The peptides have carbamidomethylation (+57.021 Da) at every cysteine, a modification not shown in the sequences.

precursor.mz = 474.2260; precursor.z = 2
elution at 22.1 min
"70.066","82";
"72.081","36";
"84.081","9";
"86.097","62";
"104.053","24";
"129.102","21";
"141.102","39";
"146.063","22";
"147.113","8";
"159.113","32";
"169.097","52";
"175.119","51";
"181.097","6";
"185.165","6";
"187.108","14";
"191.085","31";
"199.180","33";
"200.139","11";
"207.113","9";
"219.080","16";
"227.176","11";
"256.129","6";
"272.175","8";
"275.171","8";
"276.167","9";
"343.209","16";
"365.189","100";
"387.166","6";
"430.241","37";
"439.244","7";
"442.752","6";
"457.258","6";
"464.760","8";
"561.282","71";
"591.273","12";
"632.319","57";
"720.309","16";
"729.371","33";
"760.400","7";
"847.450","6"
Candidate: MSPAMSPAR (confidence 99%)
PTMs: none
Theoretical neutral mass: 946.4365 Da
Source protein: Titin (Ttn, A2ASS6)
Location: 1419-1427
Taxon: Mus musculus
Peak labels:
175.119 y1
343.209 y3
430.241 y4
561.282 y5
632.319 y6
729.371 y7
365.189 y7(2+)
219.080 b2
387.166 b4
207.113 y4-NH3(2+)
191.085 a2
141.102 internal PA-CO
169.097 internal PA
256.129 internal SPA
70.066 Imm-P
104.053 Imm-M

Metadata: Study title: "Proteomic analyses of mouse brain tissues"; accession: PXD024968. The sample was obtained from Mus musculus. Proteins were digested with trypsin. Measured on Q Exactive HF (HCD).